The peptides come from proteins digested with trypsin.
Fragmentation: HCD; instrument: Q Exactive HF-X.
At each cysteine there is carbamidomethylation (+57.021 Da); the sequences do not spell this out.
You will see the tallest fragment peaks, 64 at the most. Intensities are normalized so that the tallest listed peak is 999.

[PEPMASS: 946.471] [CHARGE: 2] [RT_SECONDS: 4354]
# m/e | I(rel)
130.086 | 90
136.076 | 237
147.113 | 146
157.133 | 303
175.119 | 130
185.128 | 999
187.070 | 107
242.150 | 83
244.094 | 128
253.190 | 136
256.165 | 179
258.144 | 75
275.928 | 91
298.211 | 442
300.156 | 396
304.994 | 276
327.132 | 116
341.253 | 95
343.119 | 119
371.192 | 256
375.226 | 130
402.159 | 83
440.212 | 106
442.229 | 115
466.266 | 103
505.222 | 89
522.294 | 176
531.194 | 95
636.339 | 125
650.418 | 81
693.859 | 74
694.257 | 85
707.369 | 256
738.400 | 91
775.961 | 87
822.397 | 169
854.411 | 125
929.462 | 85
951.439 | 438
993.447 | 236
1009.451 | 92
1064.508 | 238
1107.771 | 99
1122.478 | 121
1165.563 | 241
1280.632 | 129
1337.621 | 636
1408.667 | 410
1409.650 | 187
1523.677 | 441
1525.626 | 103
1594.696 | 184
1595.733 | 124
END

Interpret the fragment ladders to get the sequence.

The precursor, m/z 946.471 with charge state 2+, has neutral mass 1890.927 Da.

Here is the y series, read from the C-terminus and starting from water plus a proton (19.018):
y1 147.113: +128.095 = K
y3 375.226: +228.113 = a gap that may be D + L/I, or E + V, or M + P (this step gives no order)
y4 522.294: +147.068 = F
y5 636.339: +114.045 = N
y6 707.369: +71.030 = A
y7 822.397: +115.028 = D
y8 951.439: +129.042 = E
y9 1064.508: +113.069 = L/I
y10 1165.563: +101.055 = T
y12 1337.621: +172.058 = a gap that may be D + G (this step gives no order)
y13 1408.667: +71.046 = A
y14 1523.677: +115.010 = D
y15 1594.696: +71.019 = A
Gap from the last y ion to MH+: 297.24 = a gap, not read here

b series, read from the N-terminus, starting from a proton (1.007):
b2 185.128: +184.121 = a gap that may be A + L/I (this step gives no order)
b3 298.211: +113.083 = L/I

Together the steps give [gap 184.121]LADA[gap 172.058]TLEDANF[gap 228.113]K, with each open stretch written as its mass. L = Leu or Ile.

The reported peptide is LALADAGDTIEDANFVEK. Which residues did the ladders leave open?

184.121: LA, 184.121 by calculation
172.058: GD, 172.048 by calculation
228.113: VE, 228.111 by calculation
Whole peptide: calculated 1890.921 Da, measured 1890.927.

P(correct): 99%
Annotation: 185.128 b2, 1337.621 y12, 298.211 b3, 1523.677 y14, 951.439 y8, 1408.667 y13, 300.156 LAD internal, 157.133 a2, 707.369 y6, 371.192 ALAD internal, 1165.563 y10, 1064.508 y9, 1594.696 y15, 256.165 ALA internal, 522.294 y4, 822.397 y7, 147.113 y1, 375.226 y3, 244.094 DAG internal, 854.411 y16^2, 636.339 y5, 187.070 AD internal, 466.266 b5-18, 130.086 y1-17, 258.144 y2-18